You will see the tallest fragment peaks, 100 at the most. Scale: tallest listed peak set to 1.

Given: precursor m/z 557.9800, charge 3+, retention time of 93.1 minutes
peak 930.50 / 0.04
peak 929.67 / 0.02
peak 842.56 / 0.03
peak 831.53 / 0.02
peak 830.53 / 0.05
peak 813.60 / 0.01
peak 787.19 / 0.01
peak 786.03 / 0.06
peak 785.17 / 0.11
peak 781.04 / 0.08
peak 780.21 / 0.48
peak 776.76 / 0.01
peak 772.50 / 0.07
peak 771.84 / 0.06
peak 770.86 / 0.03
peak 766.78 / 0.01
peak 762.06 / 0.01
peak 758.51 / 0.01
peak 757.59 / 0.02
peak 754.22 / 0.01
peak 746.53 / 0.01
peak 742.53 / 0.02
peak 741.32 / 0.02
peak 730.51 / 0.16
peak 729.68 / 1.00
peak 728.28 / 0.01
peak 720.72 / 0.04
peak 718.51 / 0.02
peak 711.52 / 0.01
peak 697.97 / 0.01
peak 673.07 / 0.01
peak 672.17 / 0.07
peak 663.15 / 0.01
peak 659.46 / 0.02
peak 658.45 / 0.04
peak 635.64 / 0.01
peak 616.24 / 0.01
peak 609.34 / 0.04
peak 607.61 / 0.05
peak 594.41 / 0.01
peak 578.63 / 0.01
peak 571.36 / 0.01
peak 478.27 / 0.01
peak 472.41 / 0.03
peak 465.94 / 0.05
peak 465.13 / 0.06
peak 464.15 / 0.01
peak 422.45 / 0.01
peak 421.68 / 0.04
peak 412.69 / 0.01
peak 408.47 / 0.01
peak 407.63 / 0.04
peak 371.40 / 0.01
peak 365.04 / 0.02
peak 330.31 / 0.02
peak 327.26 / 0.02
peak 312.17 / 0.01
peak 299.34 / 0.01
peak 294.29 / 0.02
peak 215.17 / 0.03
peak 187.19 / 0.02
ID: ITDENRITASLPTIK
How sure: firm, 99%
Close rivals: n/a
Modifications: none
Chemical formula: C72H126N20O25
Share of listed intensity explained: 56%
Cleavages seen: 6 of 14
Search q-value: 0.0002
Source protein: Phosphoglycerate kinase (pgk, P62410)
Position in protein: 36-50
Taxon: Bdellovibrio bacteriovorus
Order not shown by the fragments: N5-I7, T8-A9, S10-K15
Interpreted peaks: 215.17 b2, 607.61 y11++, 658.45 y6, 659.46 y6 M+1, 672.17 y12++, 729.68 y13++, 780.21 y14++, 830.53 y8, 831.53 y8 M+1, 842.56 b7

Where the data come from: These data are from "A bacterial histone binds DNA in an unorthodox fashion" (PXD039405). Sample details: organism: Bdellovibrio bacteriovorus; material: cells; extract: sucrose gradient top fraction (soluble cytosolic proteins); method: LTQ Orbitrap Velos, CID, 120 min stepped gradient. Proteolysis was carried out with trypsin. Dissociation method: CID. Fragments were measured at unit resolution, so match them within 0.5 m/z.